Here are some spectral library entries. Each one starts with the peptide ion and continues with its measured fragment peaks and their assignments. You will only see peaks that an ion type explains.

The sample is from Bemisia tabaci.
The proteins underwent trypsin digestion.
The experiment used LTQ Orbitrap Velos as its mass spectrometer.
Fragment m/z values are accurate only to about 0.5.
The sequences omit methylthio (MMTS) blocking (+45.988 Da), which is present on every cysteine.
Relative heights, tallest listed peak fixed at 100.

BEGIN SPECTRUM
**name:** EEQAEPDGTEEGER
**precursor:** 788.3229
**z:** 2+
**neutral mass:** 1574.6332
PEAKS
440.28 | 10 "b4-H2O"
441.31 | 2 "b4-H2O 13C"
569.14 | 8 "b5-H2O"
587.21 | 15 "b5"
588.28 | 3 "b5 13C"
650.38 | 2 "y12-H2O 2+"
659.34 | 7 "y12 2+"
777.28 | 4 "y7"
778.28 | 2 "y7 13C"
971.25 | 4 "y9-H2O"
989.30 | 100 "y9"
990.28 | 28 "y9 13C"
1118.36 | 7 "y10"
1119.27 | 2 "y10 13C"
1189.33 | 4 "y11"
1190.28 | 2 "y11 13C"
END SPECTRUM
Chance of being right: 0.99